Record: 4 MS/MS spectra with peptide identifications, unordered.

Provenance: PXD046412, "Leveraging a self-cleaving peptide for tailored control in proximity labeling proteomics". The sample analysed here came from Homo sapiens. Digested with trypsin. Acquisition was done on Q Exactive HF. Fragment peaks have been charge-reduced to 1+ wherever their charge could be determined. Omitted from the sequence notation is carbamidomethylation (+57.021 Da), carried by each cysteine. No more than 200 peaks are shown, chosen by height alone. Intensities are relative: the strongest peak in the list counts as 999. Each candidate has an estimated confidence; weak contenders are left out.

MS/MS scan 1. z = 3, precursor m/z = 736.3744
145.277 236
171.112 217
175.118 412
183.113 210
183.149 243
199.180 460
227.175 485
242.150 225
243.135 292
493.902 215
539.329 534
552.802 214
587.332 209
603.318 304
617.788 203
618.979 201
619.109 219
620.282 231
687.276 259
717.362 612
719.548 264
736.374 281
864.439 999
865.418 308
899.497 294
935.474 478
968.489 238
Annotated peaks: 171.112 int. VA; 175.118 y1; 199.180 a2; 227.175 b2; 243.135 int. LE; 603.318 y5; 717.362 y6; 736.374 p³⁺; 864.439 y7; 935.474 y8
Proposed sequence: LLLEAM[+15.9949]DELEVAFNNTNVR
Probability: 0.90
Precursor mass error: +3.3 ppm | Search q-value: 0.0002

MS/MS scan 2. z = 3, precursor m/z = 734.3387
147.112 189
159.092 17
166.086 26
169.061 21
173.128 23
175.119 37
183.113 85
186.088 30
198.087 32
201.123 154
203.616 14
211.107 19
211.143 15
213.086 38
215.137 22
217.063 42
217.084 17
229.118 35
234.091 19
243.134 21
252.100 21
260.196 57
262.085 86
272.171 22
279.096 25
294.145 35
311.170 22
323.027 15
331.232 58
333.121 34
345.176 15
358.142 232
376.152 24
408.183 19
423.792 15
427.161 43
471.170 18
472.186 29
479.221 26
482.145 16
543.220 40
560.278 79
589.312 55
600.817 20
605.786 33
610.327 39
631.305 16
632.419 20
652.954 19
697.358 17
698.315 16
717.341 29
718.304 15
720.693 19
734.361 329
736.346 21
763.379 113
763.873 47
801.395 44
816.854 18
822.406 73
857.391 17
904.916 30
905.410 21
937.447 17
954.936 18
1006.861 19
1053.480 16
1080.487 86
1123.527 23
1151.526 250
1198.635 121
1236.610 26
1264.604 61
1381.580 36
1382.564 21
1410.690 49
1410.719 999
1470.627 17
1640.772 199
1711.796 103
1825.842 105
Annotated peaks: 147.112 y1; 186.088 int. NA; 201.123 a2; 211.107 b2-H2O; 213.086 int. DP; 229.118 b2; 234.091 int. M[+15.9949]N-CO; 260.196 y2; 262.085 int. M[+15.9949]N; 331.232 y3; 333.121 int. M[+15.9949]NA; 358.142 b3-H2O; 376.152 b3; 471.170 int. PDEE; 472.186 b4-H2O; 543.220 b5-H2O; 589.312 y5; 610.327 int. PDLQR; 697.358 y12-NH3²⁺; 763.379 y13²⁺; 801.395 y7; 904.916 y16-NH3²⁺; 905.410 y16-NH3²⁺ 13C; 1198.635 y10; 1410.719 y12; 1640.772 y14; 1711.796 y15; 1825.842 y16
Proposed sequence: EVM[+15.9949]NADDPDLQRPDEEAIK
Probability: 0.99
Precursor mass error: -0.5 ppm | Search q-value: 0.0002

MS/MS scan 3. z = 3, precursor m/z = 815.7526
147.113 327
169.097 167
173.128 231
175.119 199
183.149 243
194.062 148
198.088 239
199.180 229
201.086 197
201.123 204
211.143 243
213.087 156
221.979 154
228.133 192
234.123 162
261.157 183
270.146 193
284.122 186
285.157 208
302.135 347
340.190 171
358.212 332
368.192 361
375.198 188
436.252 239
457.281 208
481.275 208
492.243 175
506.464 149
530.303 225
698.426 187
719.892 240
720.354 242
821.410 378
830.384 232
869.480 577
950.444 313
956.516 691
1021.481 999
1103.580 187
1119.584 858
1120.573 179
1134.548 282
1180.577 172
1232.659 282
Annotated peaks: 147.113 y1; 201.086 b2; 284.122 b3-H2O; 302.135 b3; 492.243 y4; 720.354 y6; 830.384 b8; 950.444 y8; 1021.481 y9; 1180.577 b12-H2O
Proposed sequence: AETIQADTPALSLIAETVEDMVK
Probability: 0.90
Precursor mass error: +0.1 ppm | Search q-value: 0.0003

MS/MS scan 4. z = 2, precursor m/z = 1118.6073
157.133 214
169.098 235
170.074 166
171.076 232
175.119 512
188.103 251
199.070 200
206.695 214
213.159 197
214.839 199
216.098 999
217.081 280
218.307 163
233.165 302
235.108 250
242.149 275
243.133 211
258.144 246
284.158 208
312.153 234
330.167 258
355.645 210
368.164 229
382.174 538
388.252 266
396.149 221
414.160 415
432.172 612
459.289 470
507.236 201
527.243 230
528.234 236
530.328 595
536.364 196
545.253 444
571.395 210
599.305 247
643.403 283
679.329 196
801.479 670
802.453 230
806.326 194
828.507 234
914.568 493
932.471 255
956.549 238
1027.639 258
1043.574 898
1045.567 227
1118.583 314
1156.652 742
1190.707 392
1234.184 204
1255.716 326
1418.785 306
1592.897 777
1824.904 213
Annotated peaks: 188.103 a2; 199.070 b2-NH3; 213.159 int. LV; 216.098 b2; 217.081 int. SE; 242.149 int. LQ; 243.133 int. EL; 258.144 y2-NH3; 388.252 y3; 414.160 b4-H2O; 432.172 b4; 459.289 y4; 527.243 b5-H2O; 528.234 b5-NH3; 530.328 y5; 545.253 b5; 643.403 y6; 801.479 y8; 914.568 y9; 1027.639 y10; 1190.707 y11; 1592.897 y15
Proposed sequence: NTSELVSSEVYLLSALAALQK
Probability: 0.99
Precursor mass error: +0.1 ppm | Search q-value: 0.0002